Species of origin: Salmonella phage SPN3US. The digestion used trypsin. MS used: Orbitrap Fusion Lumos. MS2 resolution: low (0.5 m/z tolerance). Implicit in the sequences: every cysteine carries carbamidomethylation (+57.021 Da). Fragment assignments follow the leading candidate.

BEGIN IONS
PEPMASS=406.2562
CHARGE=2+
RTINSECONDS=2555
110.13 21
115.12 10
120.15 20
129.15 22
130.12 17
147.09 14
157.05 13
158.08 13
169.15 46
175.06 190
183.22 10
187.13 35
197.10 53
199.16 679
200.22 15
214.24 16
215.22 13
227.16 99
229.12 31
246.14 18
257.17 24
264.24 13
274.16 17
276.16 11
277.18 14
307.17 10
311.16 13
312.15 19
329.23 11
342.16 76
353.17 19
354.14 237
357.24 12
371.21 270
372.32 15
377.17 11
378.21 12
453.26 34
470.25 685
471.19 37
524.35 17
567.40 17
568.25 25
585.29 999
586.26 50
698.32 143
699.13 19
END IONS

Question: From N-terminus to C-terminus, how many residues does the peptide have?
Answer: 7 residues.

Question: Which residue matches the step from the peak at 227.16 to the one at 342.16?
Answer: That is a gap of 115.00, so it matches aspartate (D) (residue mass 115.03).

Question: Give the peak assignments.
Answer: 585.29: y5+ | 470.25: y4+ | 199.16: a2+ | 371.21: y3+ | 354.14: y3-NH3+ | 175.06: y1+ | 698.32: y6+ | 227.16: b2+ | 342.16: b3+ | 586.26: y5+ M+1 | 471.19: y4+ M+1 | 453.26: y4-NH3+ | 568.25: y5-NH3+ | 257.17: y2-NH3+ | 699.13: y6+ M+1 | 372.32: y3+ M+1

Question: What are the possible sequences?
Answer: LIDVPVR
Posterior probability: 99%

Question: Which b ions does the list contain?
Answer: b2 and b3.

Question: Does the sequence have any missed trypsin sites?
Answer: No missed cleavages.

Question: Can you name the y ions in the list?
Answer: y1, y3, y4, y5 and y6.

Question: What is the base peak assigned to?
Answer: The annotation at m/z 585.29 is y5+, which stands for the last 5 residues (DVPVR), charge 1+.